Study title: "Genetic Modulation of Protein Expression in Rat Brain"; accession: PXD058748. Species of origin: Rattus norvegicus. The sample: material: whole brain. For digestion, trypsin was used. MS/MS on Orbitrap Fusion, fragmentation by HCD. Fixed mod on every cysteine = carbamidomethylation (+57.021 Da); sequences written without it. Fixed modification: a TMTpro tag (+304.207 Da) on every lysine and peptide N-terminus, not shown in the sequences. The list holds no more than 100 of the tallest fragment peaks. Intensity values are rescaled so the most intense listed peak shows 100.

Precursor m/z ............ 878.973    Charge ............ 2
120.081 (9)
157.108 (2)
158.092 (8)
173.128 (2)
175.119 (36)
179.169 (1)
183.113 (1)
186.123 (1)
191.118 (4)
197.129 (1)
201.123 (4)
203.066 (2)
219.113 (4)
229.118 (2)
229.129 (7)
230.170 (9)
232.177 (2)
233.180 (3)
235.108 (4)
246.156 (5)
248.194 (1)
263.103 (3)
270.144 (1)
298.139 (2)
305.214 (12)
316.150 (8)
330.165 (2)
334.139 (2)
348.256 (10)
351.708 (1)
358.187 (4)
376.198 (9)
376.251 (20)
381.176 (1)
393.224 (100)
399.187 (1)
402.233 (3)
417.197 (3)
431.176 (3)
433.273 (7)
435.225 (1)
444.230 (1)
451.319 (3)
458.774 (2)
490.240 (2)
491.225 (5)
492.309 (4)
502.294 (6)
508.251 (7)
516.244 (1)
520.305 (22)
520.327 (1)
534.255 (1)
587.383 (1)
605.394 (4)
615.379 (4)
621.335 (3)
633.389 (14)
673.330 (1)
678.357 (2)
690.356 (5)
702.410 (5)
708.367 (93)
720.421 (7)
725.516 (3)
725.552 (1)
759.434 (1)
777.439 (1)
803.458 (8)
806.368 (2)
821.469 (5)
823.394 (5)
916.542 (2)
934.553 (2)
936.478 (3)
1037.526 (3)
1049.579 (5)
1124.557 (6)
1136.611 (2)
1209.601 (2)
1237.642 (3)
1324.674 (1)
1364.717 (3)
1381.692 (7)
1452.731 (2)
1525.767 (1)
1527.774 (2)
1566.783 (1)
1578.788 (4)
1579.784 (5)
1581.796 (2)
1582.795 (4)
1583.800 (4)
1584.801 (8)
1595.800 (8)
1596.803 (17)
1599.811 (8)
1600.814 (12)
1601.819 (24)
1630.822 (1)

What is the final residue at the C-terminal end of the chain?
R, arginine.

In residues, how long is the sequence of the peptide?
Residues: 14.

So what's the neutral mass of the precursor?
1755.931 Da, obtained as 2 × (m/z − 1.00728).

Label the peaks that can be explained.
175.12 y1
246.16 y2
393.22 y3
508.25 y4
621.34 y5
708.37 y6
823.39 y7
936.48 y8
1037.53 y9
1124.56 y10
1237.64 y11
1324.67 y12
1381.69 y13
376.25 b1
433.27 b2
520.31 b3
633.39 b4
720.42 b5
821.47 b6
934.55 b7
1049.58 b8
1136.61 b9
1364.72 b11
157.11 y1-H2O
158.09 y1-NH3
229.13 y2-NH3
376.20 y3-NH3
490.24 y4-H2O
491.23 y4-NH3
690.36 y6-H2O
806.37 y7-NH3
502.29 b3-H2O
615.38 b4-H2O
702.41 b5-H2O
803.46 b6-H2O
916.54 b7-H2O
348.26 a1
492.31 a3
605.39 a4
173.13 internal SI-CO
183.11 internal SI-H2O
191.12 internal FA-CO
201.12 internal SI
203.07 internal DS
219.11 internal FA
229.12 internal LD
235.11 internal DF-CO
263.10 internal DF
298.14 internal LDS-H2O
316.15 internal LDS
330.17 internal TLD
334.14 internal DFA
417.20 internal STLD
431.18 internal DSLD
120.08 Imm-F
305.21 cleaved tag

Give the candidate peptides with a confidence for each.
AGSISTLDSLDFAR (very strong, 99%)

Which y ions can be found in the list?
y1, y2, y3, y4, y5, y6, y7, y8, y9, y10, y11, y12 and y13.

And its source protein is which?
RAB11-binding protein RELCH (Relch, A0A8I5ZRA1), residues 178 to 191.